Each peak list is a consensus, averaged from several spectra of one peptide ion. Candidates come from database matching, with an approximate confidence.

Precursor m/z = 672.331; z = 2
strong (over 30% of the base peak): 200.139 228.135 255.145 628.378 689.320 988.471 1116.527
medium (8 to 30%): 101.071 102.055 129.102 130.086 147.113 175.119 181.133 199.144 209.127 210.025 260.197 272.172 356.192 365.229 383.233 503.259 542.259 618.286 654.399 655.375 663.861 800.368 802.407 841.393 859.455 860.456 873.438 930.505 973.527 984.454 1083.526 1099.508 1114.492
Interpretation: NLQN[+0.9840]AIADAEQR (prob. 99%)
Modified residues: deamidation on N4
Monoisotopic mass: 1342.6477 Da
Intensity explained: 44%
Bond coverage: 8 of 11
Fragment annotation: a2+ 200.139, y6+ 689.320, y9+ 988.471, y10+ 1116.527, b2+ 228.135, y7+ 802.407, y8+ 873.438, y1+ 175.119, Imm-Q 101.071, Imm-E 102.055, b5+ 542.259, y4+ 503.259, y5+ 618.286, y10-NH3+ 1099.508, b3+ 356.192

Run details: This one is from Escherichia coli. Method used for fragmentation: HCD.